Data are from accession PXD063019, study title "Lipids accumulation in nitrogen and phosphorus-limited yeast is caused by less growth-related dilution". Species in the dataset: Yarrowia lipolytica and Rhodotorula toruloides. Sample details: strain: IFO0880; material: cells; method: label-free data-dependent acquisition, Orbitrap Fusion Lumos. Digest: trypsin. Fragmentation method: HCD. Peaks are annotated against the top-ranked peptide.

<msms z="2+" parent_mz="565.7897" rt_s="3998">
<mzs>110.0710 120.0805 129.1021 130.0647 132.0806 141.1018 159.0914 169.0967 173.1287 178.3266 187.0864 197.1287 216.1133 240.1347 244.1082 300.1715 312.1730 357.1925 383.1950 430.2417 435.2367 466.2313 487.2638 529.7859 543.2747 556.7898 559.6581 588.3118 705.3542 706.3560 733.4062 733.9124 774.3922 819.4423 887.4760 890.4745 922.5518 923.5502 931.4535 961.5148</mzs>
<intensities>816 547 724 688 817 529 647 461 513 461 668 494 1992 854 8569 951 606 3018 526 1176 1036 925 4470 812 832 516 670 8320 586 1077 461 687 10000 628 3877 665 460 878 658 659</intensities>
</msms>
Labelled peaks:
  159.0914 immonium W
  216.1133 a2+
  244.1082 b2+
  300.1715 WL internal
  357.1925 b3+
  430.2417 y4+
  435.2367 y8-H2O++
  487.2638 y5+
  543.2747 b4+
  556.7898 precursor-H2O++
  588.3118 y6+
  774.3922 y7+
  887.4760 y8+
Leading candidate: GWLWTGPTGR
Confidence: 99%
Modifications: none
Molecular formula: C53H75N15O13
Explained intensity: 72%
Bond coverage: 5 of 9
Neutral mass: 1129.565 Da
Residues whose order the peaks leave open: G1-W2, P7-R10